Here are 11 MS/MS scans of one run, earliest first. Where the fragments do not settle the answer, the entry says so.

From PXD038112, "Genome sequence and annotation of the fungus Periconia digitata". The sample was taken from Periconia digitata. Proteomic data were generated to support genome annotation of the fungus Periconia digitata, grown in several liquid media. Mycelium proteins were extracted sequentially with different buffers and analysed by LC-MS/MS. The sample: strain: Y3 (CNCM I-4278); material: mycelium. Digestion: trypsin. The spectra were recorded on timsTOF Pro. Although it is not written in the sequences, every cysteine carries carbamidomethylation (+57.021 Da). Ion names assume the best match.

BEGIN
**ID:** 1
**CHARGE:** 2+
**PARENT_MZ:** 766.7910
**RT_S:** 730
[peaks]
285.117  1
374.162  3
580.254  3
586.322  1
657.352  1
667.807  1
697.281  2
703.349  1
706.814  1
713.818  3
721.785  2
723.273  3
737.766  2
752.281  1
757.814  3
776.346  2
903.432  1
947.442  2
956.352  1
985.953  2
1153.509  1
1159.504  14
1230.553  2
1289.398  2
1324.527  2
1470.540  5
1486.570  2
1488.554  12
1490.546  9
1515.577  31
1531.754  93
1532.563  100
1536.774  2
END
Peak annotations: nothing assigned
Leading candidate: unknown

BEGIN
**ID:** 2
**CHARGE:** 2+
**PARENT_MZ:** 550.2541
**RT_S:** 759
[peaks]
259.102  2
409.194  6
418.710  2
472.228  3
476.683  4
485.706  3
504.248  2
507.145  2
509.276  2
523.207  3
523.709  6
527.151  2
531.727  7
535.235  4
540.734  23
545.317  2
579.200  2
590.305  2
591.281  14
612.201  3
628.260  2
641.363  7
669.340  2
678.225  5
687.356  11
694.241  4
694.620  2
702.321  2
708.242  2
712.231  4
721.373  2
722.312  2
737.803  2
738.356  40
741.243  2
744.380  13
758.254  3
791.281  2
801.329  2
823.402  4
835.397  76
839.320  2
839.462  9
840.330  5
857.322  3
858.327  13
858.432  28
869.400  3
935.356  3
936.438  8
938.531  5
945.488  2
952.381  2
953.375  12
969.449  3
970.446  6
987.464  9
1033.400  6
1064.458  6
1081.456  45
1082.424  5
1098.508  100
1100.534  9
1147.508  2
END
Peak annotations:
  504.248 y5
  591.281 y6
  738.356 y7
  835.397 y8
  936.438 y9
  409.194 y8-H2O²⁺
  722.312 b7-H2O
Leading candidate: YTPFSGSGQR
Estimated confidence: 0.80
Alternative assignments: -

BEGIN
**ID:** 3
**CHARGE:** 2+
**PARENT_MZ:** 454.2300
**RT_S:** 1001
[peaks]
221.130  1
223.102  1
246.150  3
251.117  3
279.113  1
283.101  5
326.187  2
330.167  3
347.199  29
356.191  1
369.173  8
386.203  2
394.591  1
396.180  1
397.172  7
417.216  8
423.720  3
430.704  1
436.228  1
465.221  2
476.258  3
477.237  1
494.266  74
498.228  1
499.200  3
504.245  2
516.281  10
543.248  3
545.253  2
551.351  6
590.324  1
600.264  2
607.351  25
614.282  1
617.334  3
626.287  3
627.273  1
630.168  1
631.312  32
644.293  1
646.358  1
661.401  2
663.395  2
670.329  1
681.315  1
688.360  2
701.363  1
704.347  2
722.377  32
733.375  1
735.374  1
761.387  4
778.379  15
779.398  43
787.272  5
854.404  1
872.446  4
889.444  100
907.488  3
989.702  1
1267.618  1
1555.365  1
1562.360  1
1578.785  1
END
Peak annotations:
  347.199 y3
  494.266 y4
  607.351 y5
  722.377 y6
  779.398 y7
  476.258 y4-H2O
  477.237 y4-NH3
  590.324 y5-NH3
  761.387 y7-H2O
  283.101 b3-H2O
  396.180 b4-H2O
  397.172 b4-NH3
  543.248 b5-H2O
  644.293 b6-H2O
Leading candidate: QGDLFTAR
Estimated confidence: 0.99
Alternative assignments: -
Calculated monoisotopic mass: 906.4559 Da; Stretches of unproven order: T6-R8
Another precursor seems to contribute: MFDVGGQR (2+), giving b2 279.113, y4 417.216, y5 516.281, y6 631.312, y7 778.379

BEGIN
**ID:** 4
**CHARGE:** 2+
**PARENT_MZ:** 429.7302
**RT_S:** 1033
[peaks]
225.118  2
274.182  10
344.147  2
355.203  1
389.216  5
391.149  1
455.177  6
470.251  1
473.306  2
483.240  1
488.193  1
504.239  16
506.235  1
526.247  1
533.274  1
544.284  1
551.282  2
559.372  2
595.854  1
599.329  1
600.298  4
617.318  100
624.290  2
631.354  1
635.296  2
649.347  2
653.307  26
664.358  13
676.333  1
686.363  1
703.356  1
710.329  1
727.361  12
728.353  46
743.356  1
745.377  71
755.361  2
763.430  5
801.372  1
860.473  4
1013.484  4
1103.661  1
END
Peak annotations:
  274.182 y2
  389.216 y3
  504.239 y4
  617.318 y5
  745.377 y6
  470.251 b4
  600.298 y5-NH3
  727.361 y6-H2O
  728.353 y6-NH3
  225.118 b2-NH3
Leading candidate: IQLDDVR
Estimated confidence: 0.95
Alternative assignments: -
Calculated monoisotopic mass: 857.4607 Da; Stretches of unproven order: V6-R7

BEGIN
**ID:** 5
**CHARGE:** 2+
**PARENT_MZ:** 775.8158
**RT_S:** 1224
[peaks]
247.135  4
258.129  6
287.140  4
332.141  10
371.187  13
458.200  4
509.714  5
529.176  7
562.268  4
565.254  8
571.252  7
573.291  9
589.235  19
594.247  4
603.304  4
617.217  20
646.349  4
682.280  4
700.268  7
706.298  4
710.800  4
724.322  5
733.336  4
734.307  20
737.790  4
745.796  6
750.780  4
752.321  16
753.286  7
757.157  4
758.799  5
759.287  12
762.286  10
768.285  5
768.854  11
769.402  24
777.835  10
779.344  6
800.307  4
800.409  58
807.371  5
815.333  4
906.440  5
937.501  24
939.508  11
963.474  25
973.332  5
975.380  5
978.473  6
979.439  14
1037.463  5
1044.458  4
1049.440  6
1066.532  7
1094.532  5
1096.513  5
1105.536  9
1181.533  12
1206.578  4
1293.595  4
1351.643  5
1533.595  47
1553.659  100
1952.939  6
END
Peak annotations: nothing assigned
Leading candidate: no peptide assigned

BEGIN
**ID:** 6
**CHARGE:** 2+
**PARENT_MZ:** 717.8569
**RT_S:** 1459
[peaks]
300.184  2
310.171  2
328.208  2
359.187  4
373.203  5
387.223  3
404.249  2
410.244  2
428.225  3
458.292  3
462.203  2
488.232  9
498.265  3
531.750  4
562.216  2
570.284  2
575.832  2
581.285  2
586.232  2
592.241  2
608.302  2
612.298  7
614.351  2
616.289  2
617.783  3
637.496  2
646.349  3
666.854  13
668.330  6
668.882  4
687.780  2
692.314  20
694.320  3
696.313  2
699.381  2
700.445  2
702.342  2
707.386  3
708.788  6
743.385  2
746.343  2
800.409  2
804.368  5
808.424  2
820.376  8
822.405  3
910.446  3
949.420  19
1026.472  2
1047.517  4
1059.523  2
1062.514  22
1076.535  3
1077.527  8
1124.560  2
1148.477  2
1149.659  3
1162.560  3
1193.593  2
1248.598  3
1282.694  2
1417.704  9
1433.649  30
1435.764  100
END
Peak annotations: nothing assigned
Leading candidate: not identified

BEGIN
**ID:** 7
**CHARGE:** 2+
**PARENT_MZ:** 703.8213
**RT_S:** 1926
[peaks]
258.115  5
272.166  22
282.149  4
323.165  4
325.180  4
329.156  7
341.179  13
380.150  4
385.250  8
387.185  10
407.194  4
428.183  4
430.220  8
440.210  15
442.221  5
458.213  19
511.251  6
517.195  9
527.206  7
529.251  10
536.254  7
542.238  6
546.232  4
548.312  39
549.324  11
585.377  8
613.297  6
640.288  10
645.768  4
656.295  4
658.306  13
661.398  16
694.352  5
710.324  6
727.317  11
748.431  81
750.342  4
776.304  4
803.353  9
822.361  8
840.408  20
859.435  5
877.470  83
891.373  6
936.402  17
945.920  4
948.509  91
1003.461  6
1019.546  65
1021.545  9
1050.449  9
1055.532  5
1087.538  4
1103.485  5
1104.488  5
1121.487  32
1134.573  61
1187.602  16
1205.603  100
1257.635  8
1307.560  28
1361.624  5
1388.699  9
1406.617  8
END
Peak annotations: nothing assigned
Leading candidate: unassigned
Part of the spectrum fits: SIADAAESIYIPR (2+), giving b4 387.185, b7 658.306, y6 748.431, y8 948.509, y9 1019.546, b11 1134.573

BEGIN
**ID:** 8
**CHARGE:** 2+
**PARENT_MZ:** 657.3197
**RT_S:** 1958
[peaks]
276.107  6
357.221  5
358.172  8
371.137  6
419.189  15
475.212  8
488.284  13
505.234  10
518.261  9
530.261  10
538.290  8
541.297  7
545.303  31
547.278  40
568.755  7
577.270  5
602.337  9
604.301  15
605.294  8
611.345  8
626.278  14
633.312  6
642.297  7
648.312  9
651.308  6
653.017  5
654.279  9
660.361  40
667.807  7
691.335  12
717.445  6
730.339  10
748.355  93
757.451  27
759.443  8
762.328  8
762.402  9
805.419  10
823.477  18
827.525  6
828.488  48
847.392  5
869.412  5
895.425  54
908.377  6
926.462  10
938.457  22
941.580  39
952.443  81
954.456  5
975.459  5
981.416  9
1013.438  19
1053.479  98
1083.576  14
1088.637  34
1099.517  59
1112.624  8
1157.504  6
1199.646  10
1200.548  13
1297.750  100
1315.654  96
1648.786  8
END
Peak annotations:
  547.278 y5
  660.361 y6
  938.457 y8
  1053.479 y9
  1200.548 y10
  654.279 b5
  530.261 y5-NH3
  805.419 y7-H2O
  358.172 b3-H2O
  626.278 a5
  648.312 precursor-H2O²⁺
Leading candidate: LFDDYLTEAAR
Estimated confidence: 0.85
Alternative assignments: -
Calculated monoisotopic mass: 1312.6299 Da; Stretches of unproven order: D4-Y5, T7-R11

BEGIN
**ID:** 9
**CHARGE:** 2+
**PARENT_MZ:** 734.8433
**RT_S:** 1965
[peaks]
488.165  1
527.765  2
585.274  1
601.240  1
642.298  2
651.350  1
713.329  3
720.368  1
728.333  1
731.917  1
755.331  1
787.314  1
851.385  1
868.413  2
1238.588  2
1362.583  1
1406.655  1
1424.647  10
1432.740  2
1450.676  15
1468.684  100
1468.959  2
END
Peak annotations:
  755.331 y6
  868.413 y7
  1238.588 y10
  601.240 b5
  851.385 y7-NH3
Leading candidate: DDQELIVDFCSK
Estimated confidence: 0.85
Alternative assignments: -
Calculated monoisotopic mass: 1467.6552 Da; Stretches of unproven order: Q3-L5, V7-K12

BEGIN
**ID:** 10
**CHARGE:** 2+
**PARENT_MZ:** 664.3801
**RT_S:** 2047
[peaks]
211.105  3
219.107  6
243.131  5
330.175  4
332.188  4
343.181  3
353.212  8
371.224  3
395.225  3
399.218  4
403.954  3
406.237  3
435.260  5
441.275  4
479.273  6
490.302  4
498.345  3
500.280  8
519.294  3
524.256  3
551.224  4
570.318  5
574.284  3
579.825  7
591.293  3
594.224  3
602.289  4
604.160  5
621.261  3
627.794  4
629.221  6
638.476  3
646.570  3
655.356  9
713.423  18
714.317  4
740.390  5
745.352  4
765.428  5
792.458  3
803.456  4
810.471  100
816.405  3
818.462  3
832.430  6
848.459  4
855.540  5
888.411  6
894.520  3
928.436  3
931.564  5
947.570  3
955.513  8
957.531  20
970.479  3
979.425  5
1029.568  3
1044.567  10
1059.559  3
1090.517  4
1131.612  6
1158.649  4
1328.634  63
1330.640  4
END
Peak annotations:
  713.423 y7
  810.471 y8
  957.531 y9
  479.273 y9²⁺
  1044.567 y10
  371.224 b4
  399.218 y4-NH3
  792.458 y8-H2O
  570.318 y11-H2O²⁺
  353.212 b4-H2O
  500.280 b5-H2O
  894.520 b9-H2O
  395.225 int. PPTV
Leading candidate: GILSFPPTVAPTK
Estimated confidence: 0.85
Alternative assignments: -
Calculated monoisotopic mass: 1326.7547 Da; Stretches of unproven order: G1-L3, P7-K13

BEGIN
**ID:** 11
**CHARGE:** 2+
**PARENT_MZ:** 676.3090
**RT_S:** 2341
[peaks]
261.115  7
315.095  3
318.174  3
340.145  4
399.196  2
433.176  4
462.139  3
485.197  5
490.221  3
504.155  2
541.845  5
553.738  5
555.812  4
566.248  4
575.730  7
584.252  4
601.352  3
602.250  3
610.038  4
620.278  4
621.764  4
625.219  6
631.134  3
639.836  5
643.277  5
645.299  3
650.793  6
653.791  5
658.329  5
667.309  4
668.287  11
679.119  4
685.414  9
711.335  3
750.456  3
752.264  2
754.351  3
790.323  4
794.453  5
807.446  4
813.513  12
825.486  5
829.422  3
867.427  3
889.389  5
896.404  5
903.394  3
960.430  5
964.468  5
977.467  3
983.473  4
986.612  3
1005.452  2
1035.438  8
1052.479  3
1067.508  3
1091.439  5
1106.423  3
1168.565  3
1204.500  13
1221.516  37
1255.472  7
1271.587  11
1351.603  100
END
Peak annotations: nothing assigned
Leading candidate: not identified